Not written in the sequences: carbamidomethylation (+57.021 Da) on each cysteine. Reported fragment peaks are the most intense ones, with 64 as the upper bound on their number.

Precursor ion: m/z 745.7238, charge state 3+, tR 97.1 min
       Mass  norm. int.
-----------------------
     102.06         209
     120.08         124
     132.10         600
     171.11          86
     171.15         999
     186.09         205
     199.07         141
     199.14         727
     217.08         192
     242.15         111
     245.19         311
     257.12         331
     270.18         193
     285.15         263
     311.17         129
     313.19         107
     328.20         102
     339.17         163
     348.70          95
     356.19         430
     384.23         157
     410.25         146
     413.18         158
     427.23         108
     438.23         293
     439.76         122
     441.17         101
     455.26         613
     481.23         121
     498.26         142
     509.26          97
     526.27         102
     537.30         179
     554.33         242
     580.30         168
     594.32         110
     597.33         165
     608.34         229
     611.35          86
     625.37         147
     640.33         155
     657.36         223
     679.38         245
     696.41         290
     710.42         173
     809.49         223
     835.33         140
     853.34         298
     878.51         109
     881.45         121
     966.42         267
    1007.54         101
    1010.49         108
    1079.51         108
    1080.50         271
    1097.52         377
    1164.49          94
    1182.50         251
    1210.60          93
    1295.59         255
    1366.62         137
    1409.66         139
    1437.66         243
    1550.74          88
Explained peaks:
a2: 171.15
b2: 199.14
b5: 455.26
y1: 132.10
internal VANA: 356.19
y10: 1097.52
internal ANA: 257.12
y2: 245.19
b5-NH3: 438.23
b8: 696.41
y10-NH3: 1080.50
internal VAN: 285.15
b8-NH3: 679.38
b6: 554.33
b7-NH3: 608.34
y6: 657.36
b9: 809.49
immonium E: 102.06
internal AN: 186.09
b3: 270.18
internal SE: 217.08
b6-NH3: 537.30
internal PNSN: 413.18
b4: 384.23
y6-NH3: 640.33
b7: 625.37
internal SE-H2O: 199.07
y13-NH3: 1409.66
y8: 881.45
internal AVA: 242.15
b10-H2O: 878.51
y10-H2O: 1079.51
y9: 1010.49
internal AVAA: 313.19
internal SESH: 441.17
y11: 1210.60
internal VA: 171.11
First choice: VVANAVAALSEISESHPNSNLL
Reliability: very strong
Chemical formula: C96H159N27O34; Calculated mass: 2234.1543 Da; Intensity explained: 70%; Bonds covered: 15 of 21; From protein: AP-2 complex subunit beta (AP2B1, P63010); Position in protein: 176-197; Species: Homo sapiens; Measured neutral mass: 2234.150 Da; Stretches of unproven order: S10-E11, S15-H16, P17-N20

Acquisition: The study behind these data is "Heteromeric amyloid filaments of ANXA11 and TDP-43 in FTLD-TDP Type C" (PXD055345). Sample from Homo sapiens. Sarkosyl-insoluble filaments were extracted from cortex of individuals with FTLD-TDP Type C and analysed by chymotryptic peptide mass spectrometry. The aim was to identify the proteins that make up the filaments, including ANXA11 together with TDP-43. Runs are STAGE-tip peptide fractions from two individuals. Experimental condition: material: prefrontal cortex, sarkosyl-insoluble filament extract; clinical group: FTLD-TDP type C; extract: sarkosyl-insoluble, chymotrypsin digest; fraction: 1. Proteins were proteolysed with chymotrypsin. Run on Q Exactive Plus, fragmented with HCD.